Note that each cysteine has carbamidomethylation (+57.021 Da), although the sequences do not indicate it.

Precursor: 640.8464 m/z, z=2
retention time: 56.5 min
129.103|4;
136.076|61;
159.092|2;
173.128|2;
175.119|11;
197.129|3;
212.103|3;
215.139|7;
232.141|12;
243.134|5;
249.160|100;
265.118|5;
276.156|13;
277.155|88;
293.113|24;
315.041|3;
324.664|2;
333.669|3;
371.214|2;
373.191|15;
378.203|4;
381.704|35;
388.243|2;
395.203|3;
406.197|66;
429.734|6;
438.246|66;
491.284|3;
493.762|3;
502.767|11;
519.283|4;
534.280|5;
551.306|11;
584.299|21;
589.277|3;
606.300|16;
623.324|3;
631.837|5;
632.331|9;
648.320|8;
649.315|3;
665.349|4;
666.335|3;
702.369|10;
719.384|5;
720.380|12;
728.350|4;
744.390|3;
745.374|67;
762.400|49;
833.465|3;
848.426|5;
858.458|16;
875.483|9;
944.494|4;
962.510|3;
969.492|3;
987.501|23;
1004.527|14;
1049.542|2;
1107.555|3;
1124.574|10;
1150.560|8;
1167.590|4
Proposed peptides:
1. LYELPNYRGR, probability 99%
Molecular formula: C58H89N17O16
Bonds covered: 9 of 9
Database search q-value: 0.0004
Measured neutral mass: 1279.678 Da
Peptide ends: one end was not made by the enzyme
Order not fixed by the main ion series: none
Fragment assignments: 136.076 -> immonium Y, 175.119 -> y_1, 212.103 -> int. PN, 215.139 -> int. EL-CO, 232.141 -> y_2, 243.134 -> int. EL, 249.160 -> a_2, 265.118 -> int. YE-CO, 277.155 -> b_2, 293.113 -> int. YE, 324.664 -> y_5-NH3^2+, 371.214 -> y_3-NH3, 373.191 -> y_6-NH3^2+, 378.203 -> a_3, 381.704 -> y_6^2+, 388.243 -> y_3, 406.197 -> b_3, 429.734 -> y_7-NH3^2+, 438.246 -> y_7^2+, 491.284 -> a_4, 493.762 -> y_8-H2O^2+, 502.767 -> y_8^2+, 519.283 -> b_4, 534.280 -> y_4-NH3, 551.306 -> y_4, 584.299 -> y_9^2+, 631.837 -> prec-H2O^2+, 632.331 -> prec-NH3^2+, 648.320 -> y_5-NH3, 665.349 -> y_5, 745.374 -> y_6-NH3, 762.400 -> y_6, 858.458 -> y_7-NH3, 875.483 -> y_7, 987.501 -> y_8-NH3, 1004.527 -> y_8, 1049.542 -> b_8, 1150.560 -> y_9-NH3, 1167.590 -> y_9

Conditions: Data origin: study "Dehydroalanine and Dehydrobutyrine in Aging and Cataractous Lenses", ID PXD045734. The sample was obtained from Homo sapiens. The sample: material: lens fiber cells; extract: urea-soluble fraction; lens region: inner nucleus. The sample was digested using trypsin. Measured on Q Exactive (HCD).